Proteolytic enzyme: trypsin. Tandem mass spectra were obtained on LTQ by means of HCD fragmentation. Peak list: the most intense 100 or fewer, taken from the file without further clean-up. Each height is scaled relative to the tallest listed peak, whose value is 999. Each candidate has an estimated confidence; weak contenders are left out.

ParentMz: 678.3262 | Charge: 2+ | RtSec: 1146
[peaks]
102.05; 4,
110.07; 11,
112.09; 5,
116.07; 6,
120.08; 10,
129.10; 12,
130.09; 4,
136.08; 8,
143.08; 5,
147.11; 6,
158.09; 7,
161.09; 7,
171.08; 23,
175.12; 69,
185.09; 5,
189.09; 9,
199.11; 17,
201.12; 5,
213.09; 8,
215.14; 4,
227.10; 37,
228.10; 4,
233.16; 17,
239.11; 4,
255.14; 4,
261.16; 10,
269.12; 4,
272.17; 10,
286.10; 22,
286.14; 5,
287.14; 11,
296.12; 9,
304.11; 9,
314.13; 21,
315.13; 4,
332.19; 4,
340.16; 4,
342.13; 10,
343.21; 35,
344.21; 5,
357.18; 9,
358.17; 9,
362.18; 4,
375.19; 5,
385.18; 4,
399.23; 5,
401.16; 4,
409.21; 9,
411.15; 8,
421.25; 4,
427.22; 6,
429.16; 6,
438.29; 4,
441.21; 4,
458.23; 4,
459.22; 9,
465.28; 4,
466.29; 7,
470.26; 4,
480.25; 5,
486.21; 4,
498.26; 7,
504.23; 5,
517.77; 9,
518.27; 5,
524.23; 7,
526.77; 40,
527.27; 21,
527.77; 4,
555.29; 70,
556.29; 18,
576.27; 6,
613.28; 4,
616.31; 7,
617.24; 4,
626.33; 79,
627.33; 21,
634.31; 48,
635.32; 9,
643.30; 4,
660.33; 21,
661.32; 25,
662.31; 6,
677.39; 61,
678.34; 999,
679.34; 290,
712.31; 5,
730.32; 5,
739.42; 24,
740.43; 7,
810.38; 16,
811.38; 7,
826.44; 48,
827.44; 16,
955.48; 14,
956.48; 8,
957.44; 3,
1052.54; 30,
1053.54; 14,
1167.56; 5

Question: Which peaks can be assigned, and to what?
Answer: y1 +R (175.12), y2 +P (272.17), y3 +A (343.21), y4 +D (458.23), y5 +P (555.29), y6 +A (626.33), y8 +SI (826.44), y9 +E (955.48), y10 +P (1052.54), y10²⁺ (526.77), y11 +D (1167.56), b2 +ST (189.09), b3 +D (304.11), b4 +P (401.16), b6 +ES (617.24), b7 +I (730.32), y1-NH3 (158.09), y2-NH3 (255.14), y4-NH3 (441.21), y10-H2O²⁺ (517.77), b2-H2O (171.08), b3-H2O (286.10), b7-H2O (712.31), a2 (161.09), int(DP-CO) (185.09), int(PE-CO) (199.11), int(SI) (201.12), int(DP) (213.09), int(PE) (227.10), int(TDP-H2O) (296.12), int(TDP) (314.13), int(DPE) (342.13), int(DPES) (429.16), int(PESIA) (498.26), imm E (102.05), imm R-NH3 (112.09), int(PE) isotope (228.10), int(TDP) isotope (315.13), y3 isotope (344.21), y10-H2O²⁺ isotope (518.27), y10²⁺ isotope (527.27), y10²⁺ 2nd isotope (527.77), y5 isotope (556.29), y6 isotope (627.33), y8 isotope (827.44), y9 isotope (956.48), y10 isotope (1053.54)

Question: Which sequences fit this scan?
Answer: STDPESIAPDAPR (99%)

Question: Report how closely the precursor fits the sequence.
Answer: The calculated m/z is 678.3255, so the error is +1.0 ppm.

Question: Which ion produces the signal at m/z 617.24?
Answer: m/z 617.24 = b6; the first 6 residues (STDPES), charge 1+.

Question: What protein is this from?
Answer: Magnesium-chelatase subunit ChlD, chloroplastic (CHLD, Q9SJE1), residues 673 to 685; the same sequence is also encoded elsewhere (other genes: 2).

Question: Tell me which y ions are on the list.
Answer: y1, y2, y3, y4, y5, y6, y8, y9, y10 and y11.